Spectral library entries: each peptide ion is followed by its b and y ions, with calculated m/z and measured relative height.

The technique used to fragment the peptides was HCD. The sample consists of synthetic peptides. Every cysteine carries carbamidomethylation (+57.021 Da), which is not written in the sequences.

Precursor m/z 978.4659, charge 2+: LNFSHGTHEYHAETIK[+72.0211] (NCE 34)
110.07	83	Imm-H
228.13	100	b(2)
375.20	24	b(3)
599.29	15	b(5)
656.32	14	b(6)
747.85	18	y(12)^2
757.36	14	b(7)
791.37	16	y(13)^2
894.42	12	b(8)
1062.51	13	y(8)
1199.57	18	y(9)
1357.64	44	y(11)
1494.70	12	y(12)

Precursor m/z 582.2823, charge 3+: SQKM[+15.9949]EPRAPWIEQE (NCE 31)
148.06	100	y(1)
216.10	28	b(2)
276.12	27	y(2)
344.19	4	b(3)
405.16	4	y(3)
472.73	8	b(8)^2
491.23	2	b(4)
521.26	7	b(9)^2
563.29	11	y(9)^2
614.30	89	b(10)^2
620.27	9	b(5)
627.81	8	y(10)^2
670.84	76	b(11)^2
735.36	54	b(12)^2
799.39	11	b(13)^2
944.46	4	b(8)
1125.57	4	y(9)
1227.59	10	b(10)
1254.61	4	y(10)

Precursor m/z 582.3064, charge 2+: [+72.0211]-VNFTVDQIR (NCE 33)
172.10	35	b(1)
175.12	16	y(1)
286.14	45	b(2)
288.20	6	y(2)
416.26	30	y(3)
433.21	6	b(3)
531.29	36	y(4)
534.26	4	b(4)
630.36	60	y(5)
731.40	100	y(6)
878.47	41	y(7)
992.52	17	y(8)

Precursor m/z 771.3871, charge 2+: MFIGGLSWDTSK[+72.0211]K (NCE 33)
147.11	15	y(1)
279.12	22	b(2)
347.23	22	y(2)
434.26	18	y(3)
535.31	35	y(4)
632.33	3	y(11)^2
650.34	22	y(5)
836.41	19	y(6)
923.45	38	y(7)
1036.53	11	y(8)
1093.55	22	y(9)
1150.57	100	y(10)

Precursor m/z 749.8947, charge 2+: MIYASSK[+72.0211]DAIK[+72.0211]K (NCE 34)
147.11	62	y(1)
245.13	100	b(2)
347.23	78	y(2)
408.20	35	b(3)
460.31	25	y(3)
520.24	16	b(9)^2
531.35	36	y(4)
646.38	29	y(5)
846.49	26	y(6)
933.53	22	y(7)
1020.56	100	y(8)
1091.59	69	y(9)
1254.66	83	y(10)

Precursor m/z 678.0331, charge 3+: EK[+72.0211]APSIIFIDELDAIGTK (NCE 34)
147.11	13	y(1)
248.16	8	y(2)
305.18	53	y(3)
330.17	14	b(2)
401.20	33	b(3)
406.23	9	b(7)^2
418.27	19	y(4)
479.77	5	b(8)^2
489.30	28	y(5)
585.29	7	b(5)
604.33	35	y(6)
698.37	70	b(6)
717.41	31	y(7)
811.46	53	b(7)
846.46	33	y(8)
958.52	10	b(8)
961.48	100	y(9)
1074.57	41	y(10)
1221.64	24	y(11)

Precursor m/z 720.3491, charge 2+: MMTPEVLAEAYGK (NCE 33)
147.11	10	y(1)
204.13	21	y(2)
263.09	68	b(2)
364.14	33	b(3)
367.20	22	y(3)
438.23	26	y(4)
538.78	43	y(10)^2
567.28	19	y(5)
589.31	7	y(11)^2
638.31	41	y(6)
689.30	1	b(6)
751.40	56	y(7)
802.38	1	b(7)
850.47	50	y(8)
873.42	7	b(8)
979.51	32	y(9)
1076.56	100	y(10)
1177.61	26	y(11)
1308.65	5	y(12)